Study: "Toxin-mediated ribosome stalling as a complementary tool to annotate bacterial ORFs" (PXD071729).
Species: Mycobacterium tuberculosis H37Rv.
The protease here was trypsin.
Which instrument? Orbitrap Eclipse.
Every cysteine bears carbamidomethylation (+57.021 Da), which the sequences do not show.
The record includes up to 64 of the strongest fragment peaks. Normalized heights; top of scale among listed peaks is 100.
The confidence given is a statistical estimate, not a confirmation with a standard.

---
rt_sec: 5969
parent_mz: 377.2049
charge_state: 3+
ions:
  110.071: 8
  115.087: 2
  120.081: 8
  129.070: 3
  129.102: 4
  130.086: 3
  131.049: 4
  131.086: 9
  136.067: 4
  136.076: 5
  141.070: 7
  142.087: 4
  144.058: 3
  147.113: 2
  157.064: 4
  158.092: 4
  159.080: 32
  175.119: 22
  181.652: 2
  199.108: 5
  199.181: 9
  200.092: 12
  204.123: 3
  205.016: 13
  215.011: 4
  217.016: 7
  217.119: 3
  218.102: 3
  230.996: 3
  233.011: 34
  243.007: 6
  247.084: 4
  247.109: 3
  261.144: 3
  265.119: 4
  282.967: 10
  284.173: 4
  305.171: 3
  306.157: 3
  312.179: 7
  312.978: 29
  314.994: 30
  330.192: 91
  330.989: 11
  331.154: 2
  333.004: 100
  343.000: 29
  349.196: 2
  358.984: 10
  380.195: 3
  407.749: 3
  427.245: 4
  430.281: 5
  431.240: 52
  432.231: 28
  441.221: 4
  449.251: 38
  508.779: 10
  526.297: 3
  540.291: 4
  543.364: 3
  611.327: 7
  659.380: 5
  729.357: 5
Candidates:
#1 LIEYAVEHR, probability 0.90
Elemental formula: C51H80N14O15 | Theoretical neutral mass: 1128.5928 Da | Mass error: +0.1 ppm | Intensity explained: 9% | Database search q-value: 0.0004 | Protein match: Polyketide synthase Pks13 (pks13, I6X8D2) | Protein's organism: Mycobacterium tuberculosis | Residues whose order the peaks leave open: L1-Y4
Identified fragments:
- 110.07: H immonium
- 136.08: Y immonium
- 158.09: y1-NH3+
- 175.12: y1+
- 199.18: a2+
- 312.18: y2+
- 441.22: y3+
- 540.29: y4+
- 611.33: y5+